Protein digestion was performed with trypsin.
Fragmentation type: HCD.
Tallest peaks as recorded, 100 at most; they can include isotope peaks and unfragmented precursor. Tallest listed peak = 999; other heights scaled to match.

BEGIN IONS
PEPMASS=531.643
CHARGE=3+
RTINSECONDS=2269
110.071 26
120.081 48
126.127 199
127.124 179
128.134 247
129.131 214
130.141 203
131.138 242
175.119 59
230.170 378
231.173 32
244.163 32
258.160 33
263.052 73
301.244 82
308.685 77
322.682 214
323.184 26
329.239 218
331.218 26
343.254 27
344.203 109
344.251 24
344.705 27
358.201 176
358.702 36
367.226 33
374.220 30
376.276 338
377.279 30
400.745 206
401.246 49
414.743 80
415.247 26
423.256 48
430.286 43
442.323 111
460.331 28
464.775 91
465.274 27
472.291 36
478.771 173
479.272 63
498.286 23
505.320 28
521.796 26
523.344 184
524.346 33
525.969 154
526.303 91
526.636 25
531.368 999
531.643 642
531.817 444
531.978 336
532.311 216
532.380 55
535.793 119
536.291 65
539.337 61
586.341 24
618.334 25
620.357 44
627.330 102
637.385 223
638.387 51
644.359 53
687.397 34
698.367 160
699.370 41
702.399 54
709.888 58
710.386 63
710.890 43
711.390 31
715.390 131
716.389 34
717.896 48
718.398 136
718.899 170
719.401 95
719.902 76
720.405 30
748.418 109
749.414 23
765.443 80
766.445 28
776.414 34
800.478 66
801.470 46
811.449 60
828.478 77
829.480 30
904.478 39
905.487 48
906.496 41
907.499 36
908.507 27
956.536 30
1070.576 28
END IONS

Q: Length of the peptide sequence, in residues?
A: It contains 9 residues.

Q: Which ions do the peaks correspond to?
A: 376.276 (y(1) +K[TMT6plex]) | 523.344 (y(2) +F) | 637.385 (y(3) +N) | 765.443 (y(4) +Q) | 258.160 (b(2)²⁺ +[TMT6plex]-RE) | 644.359 (b(3) +E) | 322.682 (b(3)²⁺) | 715.390 (b(4) +A) | 358.201 (b(4)²⁺) | 828.478 (b(5) +I) | 414.743 (b(5)²⁺) | 956.536 (b(6) +Q) | 478.771 (b(6)²⁺) | 1070.576 (b(7) +N) | 535.793 (b(7)²⁺) | 620.357 (y(3)-NH3) | 748.418 (y(4)-NH3) | 498.286 (b(2)-NH3) | 627.330 (b(3)-NH3) | 698.367 (b(4)-NH3) | 811.449 (b(5)-NH3) | 687.397 (a(4)) | 800.478 (a(5)) | 525.969 (precursor-NH3³⁺) | 531.643 (precursor³⁺) | 120.081 (Imm-F) | 230.170 (whole tag) | 126.127 (reporter ion) | 127.124 (reporter ion) | 128.134 (reporter ion) | 129.131 (reporter ion) | 130.141 (reporter ion) | 131.138 (reporter ion) | 231.173 (whole tag iso1) | 323.184 (b(3)²⁺ iso1) | 358.702 (b(4)²⁺ iso1) | 377.279 (y(1) iso1) | 415.247 (b(5)²⁺ iso1) | 479.272 (b(6)²⁺ iso1) | 524.346 (y(2) iso1) | 526.303 (precursor-NH3³⁺ iso1) | 526.636 (precursor-NH3³⁺ iso2) | 531.978 (precursor³⁺ iso1) | 532.311 (precursor³⁺ iso2) | 536.291 (b(7)²⁺ iso1) | 638.387 (y(3) iso1) | 699.370 (b(4)-NH3 iso1) | 716.389 (b(4) iso1) | 749.414 (y(4)-NH3 iso1) | 766.445 (y(4) iso1) | 829.480 (b(5) iso1)

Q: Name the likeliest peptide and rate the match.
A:
#1 [TMT6plex]-REEAIQNFK[TMT6plex] (confidence 0.99)

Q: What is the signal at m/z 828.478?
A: Peak at m/z 828.478, assigned b(5): the first 5 residues (REEAI), charge 1+.

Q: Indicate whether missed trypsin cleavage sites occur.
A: After R1; 1 in total.